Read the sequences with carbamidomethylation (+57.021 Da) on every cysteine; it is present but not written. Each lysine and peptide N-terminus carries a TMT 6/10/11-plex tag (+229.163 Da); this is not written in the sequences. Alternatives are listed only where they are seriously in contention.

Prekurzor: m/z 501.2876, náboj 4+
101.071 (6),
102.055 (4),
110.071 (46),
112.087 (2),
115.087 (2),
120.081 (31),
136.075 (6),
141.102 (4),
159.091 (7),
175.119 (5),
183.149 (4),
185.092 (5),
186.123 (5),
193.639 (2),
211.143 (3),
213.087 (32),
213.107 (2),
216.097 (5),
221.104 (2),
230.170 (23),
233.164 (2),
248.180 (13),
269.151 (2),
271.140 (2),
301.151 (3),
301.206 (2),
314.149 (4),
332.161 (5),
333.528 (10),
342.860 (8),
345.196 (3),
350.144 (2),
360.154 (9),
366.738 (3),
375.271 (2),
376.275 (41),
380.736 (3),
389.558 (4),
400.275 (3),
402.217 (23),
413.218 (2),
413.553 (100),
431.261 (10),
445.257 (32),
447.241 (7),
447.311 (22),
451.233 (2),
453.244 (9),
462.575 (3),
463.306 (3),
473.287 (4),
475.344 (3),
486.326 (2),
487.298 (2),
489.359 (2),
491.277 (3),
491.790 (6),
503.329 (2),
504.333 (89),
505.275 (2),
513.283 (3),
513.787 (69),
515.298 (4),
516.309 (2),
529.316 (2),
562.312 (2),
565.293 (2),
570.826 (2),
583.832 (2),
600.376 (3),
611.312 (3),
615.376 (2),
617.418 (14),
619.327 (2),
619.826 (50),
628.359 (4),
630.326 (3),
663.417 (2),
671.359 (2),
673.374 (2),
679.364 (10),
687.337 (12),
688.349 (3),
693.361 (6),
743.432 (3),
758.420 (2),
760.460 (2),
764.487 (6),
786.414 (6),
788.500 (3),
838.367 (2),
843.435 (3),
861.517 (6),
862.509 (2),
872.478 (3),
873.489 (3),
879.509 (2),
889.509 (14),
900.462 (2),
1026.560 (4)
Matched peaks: 376.275 y_1 +K; 447.311 y_2 +A; 504.333 y_3 +G; 617.418 y_4 +L; 764.487 y_5 +F; 879.509 y_6 +D; 193.639 b_1++ +R; 760.460 b_4 +FVQ; 380.736 b_4++; 889.509 b_5 +E; 445.257 b_5++; 1026.560 b_6 +H; 513.787 b_6++; 342.860 b_6+++; 562.312 b_7++ +P; 619.826 b_8++ +D; 413.553 b_8+++; 693.361 b_9++ +F; 462.575 b_9+++; 486.326 y_3-H2O; 516.309 b_2-NH3; 615.376 b_3-NH3; 743.432 b_4-NH3; 872.478 b_5-NH3; 505.275 b_6-NH3++; 611.312 b_8-NH3++; 861.517 a_5; 185.092 int. PD-CO; 213.087 int. PD; 350.144 int. HPD; 360.154 int. PDF; 101.071 immonium Q; 102.055 immonium E; 110.071 immonium H; 112.087 immonium R-NH3; 120.081 immonium F; 230.170 intact tag
Candidate: RFVQEHPDFLGAK (confidence 99%)
PTMs: only the fixed ones
Calculated monoisotopic mass: 2001.1202 Da
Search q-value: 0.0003
Precursor neutral mass: 2001.121 Da

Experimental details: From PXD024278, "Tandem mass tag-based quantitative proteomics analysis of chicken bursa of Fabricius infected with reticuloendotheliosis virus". Sample origin: Gallus gallus. The sample: strain: specific-pathogen-free chicken; material: bursa of Fabricius; fraction: 8. Digestion enzyme: trypsin. Spectra from Q Exactive Plus, fragmentation method HCD.